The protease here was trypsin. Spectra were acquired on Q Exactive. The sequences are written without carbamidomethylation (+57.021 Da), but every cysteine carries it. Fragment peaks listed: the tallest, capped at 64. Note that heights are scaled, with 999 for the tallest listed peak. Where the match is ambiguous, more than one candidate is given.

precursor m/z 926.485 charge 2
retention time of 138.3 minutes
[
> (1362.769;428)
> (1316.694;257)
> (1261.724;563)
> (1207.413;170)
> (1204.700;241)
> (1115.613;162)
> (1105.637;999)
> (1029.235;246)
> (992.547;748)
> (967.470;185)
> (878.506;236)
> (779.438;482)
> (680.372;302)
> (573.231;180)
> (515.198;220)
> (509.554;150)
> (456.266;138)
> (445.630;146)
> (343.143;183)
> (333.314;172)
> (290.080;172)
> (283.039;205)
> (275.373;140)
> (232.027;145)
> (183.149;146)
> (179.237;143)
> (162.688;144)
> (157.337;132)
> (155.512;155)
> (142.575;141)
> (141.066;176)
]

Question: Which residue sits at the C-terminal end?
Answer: Arginine (R).

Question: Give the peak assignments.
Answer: 680.372 y6, 779.438 y7 +V, 878.506 y8 +V, 992.547 y9 +N, 1105.637 y10 +I, 1204.700 y11 +V, 1261.724 y12 +G, 1362.769 y13 +T, 343.143 b3-H2O, 573.231 b5-H2O, 290.080 internal-CE

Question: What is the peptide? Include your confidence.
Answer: {"LSCETGVINVVTALYGR": "very high, 99%"}

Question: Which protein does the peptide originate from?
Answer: SUEL-type lectin domain-containing protein (LOC115584335, A0A671U3B8), residues 59 to 75.

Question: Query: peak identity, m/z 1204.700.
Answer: What appears at m/z 1204.700 is y11, namely the last 11 residues (VINVVTALYGR), charge 1+.